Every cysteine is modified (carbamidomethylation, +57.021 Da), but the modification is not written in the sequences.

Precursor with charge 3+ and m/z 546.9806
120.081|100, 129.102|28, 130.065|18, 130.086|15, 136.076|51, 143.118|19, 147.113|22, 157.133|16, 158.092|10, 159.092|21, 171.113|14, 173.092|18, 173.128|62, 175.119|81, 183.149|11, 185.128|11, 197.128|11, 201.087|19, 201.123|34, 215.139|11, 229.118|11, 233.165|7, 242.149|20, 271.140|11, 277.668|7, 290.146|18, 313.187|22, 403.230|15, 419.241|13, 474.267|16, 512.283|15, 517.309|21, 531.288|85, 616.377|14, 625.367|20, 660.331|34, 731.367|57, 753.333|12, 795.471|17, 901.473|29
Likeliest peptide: IGIAAQALGIAEGALDR 85%; else IGIAAQALGLAEGALDR 10%
The sequence fits with Ile and with Leu.
Monoisotopic mass: 1637.9101 Da
Bonds covered: 11 of 16
Precursor neutral mass: 1637.920 Da
Peak labels, taking the likeliest candidate:
120.081|100 <?>, 129.102|28 <?>, 130.065|18 <?>, 130.086|15 <?>, 136.076|51 <?>, 143.118|19 <a2>, 147.113|22 <?>, 157.133|16 <int IA-CO>, 158.092|10 <y1-NH3>, 159.092|21 <?>, 171.113|14 <b2>, 173.092|18 <int AE-CO>, 173.128|62 <?>, 175.119|81 <y1>, 183.149|11 <?>, 185.128|11 <int IA>, 197.128|11 <?>, 201.087|19 <int AE>, 201.123|34 <int LD-CO>, 215.139|11 <?>, 229.118|11 <int LD>, 233.165|7 <?>, 242.149|20 <int GIA>, 271.140|11 <int AAQ>, 277.668|7 <?>, 290.146|18 <y2>, 313.187|22 <int QAL>, 403.230|15 <y3>, 419.241|13 <?>, 474.267|16 <y4>, 512.283|15 <?>, 517.309|21 <?>, 531.288|85 <y5>, 616.377|14 <?>, 625.367|20 <b7>, 660.331|34 <y6>, 731.367|57 <y7>, 753.333|12 <?>, 795.471|17 <b9>, 901.473|29 <y9>

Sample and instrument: Protease: trypsin. MS instrument: Q Exactive | fragmentation: HCD.